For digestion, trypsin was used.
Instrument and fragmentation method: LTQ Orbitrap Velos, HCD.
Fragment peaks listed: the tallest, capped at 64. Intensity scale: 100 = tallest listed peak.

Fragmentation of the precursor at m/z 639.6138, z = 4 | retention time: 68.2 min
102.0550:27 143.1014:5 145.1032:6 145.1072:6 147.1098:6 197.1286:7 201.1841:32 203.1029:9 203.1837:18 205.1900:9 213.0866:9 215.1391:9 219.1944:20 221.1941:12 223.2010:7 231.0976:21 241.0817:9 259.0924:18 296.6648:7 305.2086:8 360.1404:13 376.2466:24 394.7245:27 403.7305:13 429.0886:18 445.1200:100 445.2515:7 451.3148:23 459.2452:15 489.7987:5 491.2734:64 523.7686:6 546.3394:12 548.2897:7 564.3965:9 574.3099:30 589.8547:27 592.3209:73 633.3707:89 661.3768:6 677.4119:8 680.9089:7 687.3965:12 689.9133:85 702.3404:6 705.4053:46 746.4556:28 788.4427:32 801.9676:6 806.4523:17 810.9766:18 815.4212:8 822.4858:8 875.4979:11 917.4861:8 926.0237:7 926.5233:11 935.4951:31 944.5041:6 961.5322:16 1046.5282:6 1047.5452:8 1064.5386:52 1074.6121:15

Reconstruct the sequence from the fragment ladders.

The precursor appears at m/z 639.6138 with charge 4+; its neutral mass is 2554.426 Da.

Reading from the C-terminal end, the y series starts at water plus a proton (19.018):
y1 451.3148: +432.2970 = K(+304.21)
y2 564.3965: +113.0817 = L/I
y4 822.4858: +258.0893 = a gap consistent with E + E
Difference between MH+ and the last y ion: 1732.95 = residues not identified by this step

b ions in order from the N-terminus, measured from a proton (1.007):
b1 376.2466: +375.2393 = A with the terminal +304.21
b2 491.2734: +115.0268 = D
b3 592.3209: +101.0475 = T
b4 705.4053: +113.0844 = L/I
b5 806.4523: +101.0470 = T
b6 935.4951: +129.0428 = E
b7 1064.5386: +129.0435 = E

Between the cleavages of b 1064.5386 and y 822.4858, by the precursor mass: 669.42 = residues not identified by this step

Reading, N- to C-terminus: [iTRAQ8plex]-ADTLTEE[gap 669.42][gap 258.0893]LK[iTRAQ8plex] (unresolved stretches are given as masses). I and L are not distinguished.

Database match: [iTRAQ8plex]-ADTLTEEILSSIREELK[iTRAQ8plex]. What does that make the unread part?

The gap of 669.42 is ILSSIR, calculated 669.417.
The gap of 258.0893 is EE, calculated 258.085.
Whole peptide: calculated 2554.432 Da, measured 2554.426.

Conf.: 99%
Ions assigned: immonium E 102.06; int TL-H2O 197.13; int TE-CO 203.10; int TE-H2O 213.09; int TL 215.14; int TE 231.10; int EE-H2O 241.08; int EE 259.09; cleaved tag 305.21; int TEE 360.14; b1 376.25; y1 451.31; y5++ 489.80; b2 491.27; y6++ 546.34; y2 564.40; b3-H2O 574.31; y7++ 589.85; b3 592.32; y8++ 633.37; a4 677.41; y9-H2O++ 680.91; b4-H2O 687.40; y9++ 689.91; b4 705.41; y10++ 746.46; b5-H2O 788.44; y11-H2O++ 801.97; b5 806.45; y11++ 810.98; y4 822.49; y12++ 875.50; b6-H2O 917.49; y13++ 926.02; y13++ iso1 926.52; b6 935.50; b7-H2O 1046.53; b7-H2O iso1 1047.55; b7 1064.54